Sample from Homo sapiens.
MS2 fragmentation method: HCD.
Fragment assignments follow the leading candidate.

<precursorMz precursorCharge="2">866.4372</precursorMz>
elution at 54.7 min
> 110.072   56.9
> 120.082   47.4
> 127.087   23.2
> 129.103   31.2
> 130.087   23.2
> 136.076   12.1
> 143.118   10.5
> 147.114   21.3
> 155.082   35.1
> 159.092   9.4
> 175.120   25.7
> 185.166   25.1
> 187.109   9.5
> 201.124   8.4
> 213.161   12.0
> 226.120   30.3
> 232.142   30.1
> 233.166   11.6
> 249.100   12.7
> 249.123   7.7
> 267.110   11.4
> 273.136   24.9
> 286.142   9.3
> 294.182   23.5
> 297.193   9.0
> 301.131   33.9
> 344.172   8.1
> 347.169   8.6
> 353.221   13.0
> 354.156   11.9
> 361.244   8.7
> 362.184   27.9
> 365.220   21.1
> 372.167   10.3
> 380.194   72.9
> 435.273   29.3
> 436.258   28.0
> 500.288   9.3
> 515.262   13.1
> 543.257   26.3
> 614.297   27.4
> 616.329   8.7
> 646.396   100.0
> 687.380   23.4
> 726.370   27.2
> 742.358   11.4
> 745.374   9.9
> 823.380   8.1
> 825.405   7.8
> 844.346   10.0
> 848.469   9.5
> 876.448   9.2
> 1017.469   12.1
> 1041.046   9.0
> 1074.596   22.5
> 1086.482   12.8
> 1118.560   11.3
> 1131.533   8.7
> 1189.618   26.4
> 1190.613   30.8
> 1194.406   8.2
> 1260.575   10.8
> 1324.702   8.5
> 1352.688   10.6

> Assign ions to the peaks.
147.114 y1 +K, 294.182 y2 +F, 365.220 y3 +A, 436.258 y4 +A, 646.396 y6 +PL, 876.448 y8 +DD, 1189.618 y11 +ALE, 1352.688 y12 +Y, 745.374 y13++ +H, 380.194 b3 +LEH, 543.257 b4 +Y, 614.297 b5 +A, 1086.482 b9, 129.103 y1-H2O, 130.087 y1-NH3, 362.184 b3-H2O, 515.262 a4, 249.100 internal EH-H2O, 267.110 internal EH, 273.136 internal HY-CO, 301.131 internal HY, 353.221 internal PLAA, 372.167 internal HYA, 500.288 internal PLAAF, 110.072 immonium H, 120.082 immonium F, 136.076 immonium Y, 1190.613 y11 isotope

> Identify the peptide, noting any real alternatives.
LEHYALEDDPLAAFK
Confidence: near certain, 99%
Other possibilities: none found